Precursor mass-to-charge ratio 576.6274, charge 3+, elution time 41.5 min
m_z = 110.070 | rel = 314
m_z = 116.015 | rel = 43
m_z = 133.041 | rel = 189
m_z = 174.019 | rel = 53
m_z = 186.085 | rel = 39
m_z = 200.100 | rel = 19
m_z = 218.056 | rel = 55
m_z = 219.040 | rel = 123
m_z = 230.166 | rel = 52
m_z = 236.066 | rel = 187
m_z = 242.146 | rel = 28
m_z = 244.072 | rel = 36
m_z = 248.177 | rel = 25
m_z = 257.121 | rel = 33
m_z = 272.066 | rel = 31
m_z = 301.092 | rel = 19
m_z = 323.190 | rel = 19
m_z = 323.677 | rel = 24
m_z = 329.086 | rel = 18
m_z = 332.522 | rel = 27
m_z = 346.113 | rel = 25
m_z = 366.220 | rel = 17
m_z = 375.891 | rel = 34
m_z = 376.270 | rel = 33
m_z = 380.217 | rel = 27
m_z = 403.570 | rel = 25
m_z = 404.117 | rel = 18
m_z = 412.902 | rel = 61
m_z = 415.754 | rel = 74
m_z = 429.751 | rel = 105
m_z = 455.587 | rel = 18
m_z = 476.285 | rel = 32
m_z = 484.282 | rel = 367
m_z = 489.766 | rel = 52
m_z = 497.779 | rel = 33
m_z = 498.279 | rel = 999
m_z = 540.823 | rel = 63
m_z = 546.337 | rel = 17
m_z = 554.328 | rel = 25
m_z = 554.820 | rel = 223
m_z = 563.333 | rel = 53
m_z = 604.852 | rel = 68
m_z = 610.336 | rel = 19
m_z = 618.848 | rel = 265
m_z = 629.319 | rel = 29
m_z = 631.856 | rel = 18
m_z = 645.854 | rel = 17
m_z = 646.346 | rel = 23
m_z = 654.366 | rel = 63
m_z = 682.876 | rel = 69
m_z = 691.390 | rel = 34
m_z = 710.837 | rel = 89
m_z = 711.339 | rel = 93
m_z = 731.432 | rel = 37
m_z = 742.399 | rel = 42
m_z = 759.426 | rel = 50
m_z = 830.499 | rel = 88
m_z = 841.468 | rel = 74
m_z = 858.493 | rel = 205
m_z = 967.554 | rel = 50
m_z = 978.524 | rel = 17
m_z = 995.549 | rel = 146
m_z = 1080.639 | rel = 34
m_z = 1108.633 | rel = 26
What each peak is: b6++ at 498.279, immonium H at 110.070, b8++ at 618.848, b7++ at 554.820, b5 at 858.493, immonium C(cam) at 133.041, y2 at 236.066, b6 at 995.549, b5++ at 429.751, a5 at 830.499, b5-NH3 at 841.468, b10++ at 682.876, b9++ at 654.366, y2-H2O at 218.056, whole tag at 230.166, b6-NH3++ at 489.766, a6 at 967.554, b4 at 759.426, b4-NH3 at 742.399, int. GQ at 186.085, a4 at 731.432, a7 at 1080.639, int. QAG at 257.121, b3-NH3 at 629.319, int. IQ at 242.146, b4++ at 380.217, b7 at 1108.633, y3-H2O at 346.113, b3++ at 323.677, b3 at 646.346, int. QA at 200.100, b8-NH3++ at 610.336, y4-NH3 at 404.117, b9-NH3++ at 645.854, b6-NH3 at 978.524
Suggested sequence: [TMT6plex]-MREIVHIQAGQC[Carbamidomethyl]G
Est. probability: 0.50
Other contenders: [TMT6plex]-MREIVHLQAGQC[Carbamidomethyl]G (0.50)

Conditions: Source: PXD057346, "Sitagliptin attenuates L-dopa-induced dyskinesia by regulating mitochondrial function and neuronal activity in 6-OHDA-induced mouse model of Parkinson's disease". The sample under study is from Mus musculus. Recorded for this sample: run type: fraction series; material: striatum; mixed conditions: vehicle + L-dopa and sitagliptin + L-dopa; fraction: fraction 01. Proteins were digested with trypsin. The instrument was Orbitrap Exploris 240, and the fragmentation method was HCD.